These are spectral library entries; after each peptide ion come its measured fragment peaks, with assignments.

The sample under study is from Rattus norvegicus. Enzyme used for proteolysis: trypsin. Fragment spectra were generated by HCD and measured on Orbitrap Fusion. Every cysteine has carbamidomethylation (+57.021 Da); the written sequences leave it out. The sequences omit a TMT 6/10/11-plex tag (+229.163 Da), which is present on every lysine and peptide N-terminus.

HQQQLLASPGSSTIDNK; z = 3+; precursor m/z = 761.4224
• 173.149|475
• 176.159|524
• 188.159|473
• 230.170|6211 "intact tag"
• 312.177|717 "b3++"
• 320.690|703
• 331.218|1525
• 359.213|1644
• 362.209|535
• 376.207|1750 "b4++"
• 376.276|1903 "y1+"
• 416.235|732
• 432.749|613 "b5++"
• 463.308|10000
• 475.272|977
• 490.319|639 "y2+"
• 495.288|462 "b2+"
• 503.267|1285
• 562.304|1010
• 572.288|623
• 576.302|447
• 578.335|3923
• 590.299|2910
• 605.346|602 "y3+"
• 623.346|665 "b3+"
• 675.388|1417
• 691.419|950
• 703.383|1318
• 751.406|651 "b4+"
• 752.426|602
• 803.446|1151
• 819.478|1378 "y5+"
• 831.442|3560
• 916.530|515
• 944.526|1653
• 1059.552|3413
• 1146.584|464
• 1363.727|801
• 1364.723|818
• 1366.734|862
Estimated probability: 99%

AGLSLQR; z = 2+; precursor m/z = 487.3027
• 158.092|1515 "y1-NH3+"
• 173.128|700
• 175.119|6810 "y1+"
• 188.160|874
• 230.170|7850 "intact tag"
• 248.181|3613
• 268.140|845
• 269.125|1212
• 273.213|1282 "a1+"
• 286.151|1608 "y2-NH3+"
• 297.682|2340
• 301.207|1153 "b1+"
• 358.229|2729 "b2+"
• 359.213|662
• 362.203|910
• 367.230|3826
• 376.276|2547
• 382.209|662
• 443.318|1623 "a3+"
• 459.313|1594
• 471.313|3957 "b3+"
• 480.314|1172
• 503.294|776 "y4+"
• 530.351|1484 "a4+"
• 540.335|2476 "b4-H2O+"
• 558.345|10000 "b4+"
• 560.361|1688
• 594.357|905
• 643.435|1757 "a5+"
• 653.419|773 "b5-H2O+"
• 671.429|2350 "b5+"
• 673.399|1972 "y6+"
• 723.399|901
• 744.436|1712
• 798.450|947
• 801.459|803
• 815.374|638
• 815.473|4000
• 816.473|4696
• 818.483|3634
Estimated probability: 98%